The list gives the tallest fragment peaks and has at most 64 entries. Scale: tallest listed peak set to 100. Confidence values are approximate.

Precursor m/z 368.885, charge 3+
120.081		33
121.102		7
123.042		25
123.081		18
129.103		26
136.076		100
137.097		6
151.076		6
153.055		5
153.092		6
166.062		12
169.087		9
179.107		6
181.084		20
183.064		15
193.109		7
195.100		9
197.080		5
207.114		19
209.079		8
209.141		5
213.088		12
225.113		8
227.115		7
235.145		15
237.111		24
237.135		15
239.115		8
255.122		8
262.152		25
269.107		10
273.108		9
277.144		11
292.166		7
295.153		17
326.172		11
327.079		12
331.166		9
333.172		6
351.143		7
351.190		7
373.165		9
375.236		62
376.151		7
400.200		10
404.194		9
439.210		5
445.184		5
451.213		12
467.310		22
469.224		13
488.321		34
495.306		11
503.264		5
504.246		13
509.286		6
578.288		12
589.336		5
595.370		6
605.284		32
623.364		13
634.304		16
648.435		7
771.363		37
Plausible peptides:
1. KYPDIISRI, probability 0.99
Modified residues: none | Molecular formula: C51H85N13O14 | Calculated monoisotopic mass: 1103.6339 Da | Backbone bonds with an ion: 4 of 8 | Protein match: DNA ligase 1 (LIG1, P18858) | Species: Homo sapiens | Order taken from the database: K1-Y2, P3-D4, S7-I9
Peaks accounted for: 136.076 is immonium Y, 292.166 is b2, 326.172 is int(PDI), 375.236 is y3, 376.151 is int(YPD), 488.321 is y4, 504.246 is b4

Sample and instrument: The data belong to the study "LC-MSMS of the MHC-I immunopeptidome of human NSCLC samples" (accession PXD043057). The analysed material came from Homo sapiens. The sample: material: lung tumor tissue; clinical group: non-small cell lung carcinoma; extract: MHC class I immunoprecipitation (W6/32), eluted peptides. Sample preparation did not include digestion with a protease. What were the spectra measured on? orbitrap.